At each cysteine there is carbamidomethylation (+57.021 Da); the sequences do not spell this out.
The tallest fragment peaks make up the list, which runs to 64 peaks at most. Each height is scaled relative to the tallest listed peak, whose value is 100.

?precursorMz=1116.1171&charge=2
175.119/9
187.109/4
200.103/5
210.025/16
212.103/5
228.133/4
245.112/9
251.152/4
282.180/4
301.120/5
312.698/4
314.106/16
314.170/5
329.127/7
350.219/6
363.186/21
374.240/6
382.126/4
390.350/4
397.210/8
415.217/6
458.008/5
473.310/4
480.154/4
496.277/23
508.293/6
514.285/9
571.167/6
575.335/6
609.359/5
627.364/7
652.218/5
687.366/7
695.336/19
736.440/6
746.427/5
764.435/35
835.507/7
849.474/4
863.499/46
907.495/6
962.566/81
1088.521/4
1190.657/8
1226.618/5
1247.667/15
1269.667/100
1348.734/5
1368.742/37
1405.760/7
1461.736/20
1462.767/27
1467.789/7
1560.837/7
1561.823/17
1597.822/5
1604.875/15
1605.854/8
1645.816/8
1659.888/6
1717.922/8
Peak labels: y3 +SEK 363.186 | y5 +LV 575.335 | y12 1269.667 | y13 +V 1368.742 | y14 +V 1467.789 | y15 +H 1604.875 | y16 +L 1717.922 | b3 +AEI 314.170 | b4 +T 415.217 | b5 +V 514.285 | b6 +L 627.364 | b7 +H 764.435 | b8 +V 863.499 | b9 +V 962.566 | b4-H2O 397.210 | b5-H2O 496.277 | b6-H2O 609.359 | b7-H2O 746.427 | internal VS 187.109 | internal QV 228.133 | internal VLH 350.219
Peptide: AEITVLHVVPPQVSADLVSEK
Chance of being right: 90%
Next best: none close
Formula: C100H167N25O32
Calculated monoisotopic mass: 2230.2209 Da
Order taken from the database: A1-I3, P10-D16, L17-V18, S19-K21

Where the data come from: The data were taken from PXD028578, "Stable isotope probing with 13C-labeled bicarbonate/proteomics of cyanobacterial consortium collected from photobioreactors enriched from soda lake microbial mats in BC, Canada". The sample was taken from Phormidium sp. OSCR. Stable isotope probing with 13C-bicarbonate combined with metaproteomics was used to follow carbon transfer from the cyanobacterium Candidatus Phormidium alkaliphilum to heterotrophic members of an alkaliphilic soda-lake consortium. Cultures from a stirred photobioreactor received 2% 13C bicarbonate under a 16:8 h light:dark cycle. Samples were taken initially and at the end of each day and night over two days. Conditions of this sample: material: cell pellet; treatment: 13C-bicarbonate (2% 13C); setting: stirred photobioreactor, 16:8 h light:dark. For digestion, trypsin was used. Instrument used: Q Exactive. Fragmentation used: HCD.